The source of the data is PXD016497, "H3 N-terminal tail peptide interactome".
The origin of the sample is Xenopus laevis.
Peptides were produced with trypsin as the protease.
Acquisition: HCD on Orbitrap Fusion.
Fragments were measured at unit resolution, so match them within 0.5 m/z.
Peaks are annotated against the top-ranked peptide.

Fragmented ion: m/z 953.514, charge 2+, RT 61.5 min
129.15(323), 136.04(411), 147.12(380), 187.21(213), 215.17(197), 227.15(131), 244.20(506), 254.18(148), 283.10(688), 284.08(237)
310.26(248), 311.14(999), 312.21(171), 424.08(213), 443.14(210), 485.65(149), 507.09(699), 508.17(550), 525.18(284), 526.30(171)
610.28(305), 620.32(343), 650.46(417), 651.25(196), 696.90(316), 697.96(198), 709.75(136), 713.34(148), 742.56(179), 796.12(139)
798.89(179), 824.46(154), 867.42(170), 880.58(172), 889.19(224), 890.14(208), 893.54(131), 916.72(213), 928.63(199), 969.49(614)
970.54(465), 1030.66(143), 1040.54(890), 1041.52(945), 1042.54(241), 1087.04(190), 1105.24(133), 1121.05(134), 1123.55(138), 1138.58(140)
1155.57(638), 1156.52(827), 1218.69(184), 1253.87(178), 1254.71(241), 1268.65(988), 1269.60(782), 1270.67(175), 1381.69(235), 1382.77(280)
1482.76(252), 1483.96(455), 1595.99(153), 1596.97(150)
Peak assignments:
- y1-H2O, 129.15
- Imm-Y, 136.04
- y1, 147.12
- a2, 283.10
- b2, 311.14
- b3, 424.08
- b4, 525.18
- b5-H2O, 620.32
- y14^2, 798.89
- y8, 969.49
- y8 iso1, 970.54
- y9, 1040.54
- y10-NH3, 1138.58
- y10, 1155.57
- y11, 1268.65
- y11 iso1, 1269.60
- y12, 1381.69
- y13, 1482.76
- y14, 1595.99
- y14 iso1, 1596.97
Hits:
* FYITIIDAPGHRDFIK (almost certain, 99%)
Mods: none; Bonds covered: 8 of 15; Species: Xenopus laevis; Measured neutral mass: 1905.013 Da; Residues the ladder does not order: F1-Y2, P9-I15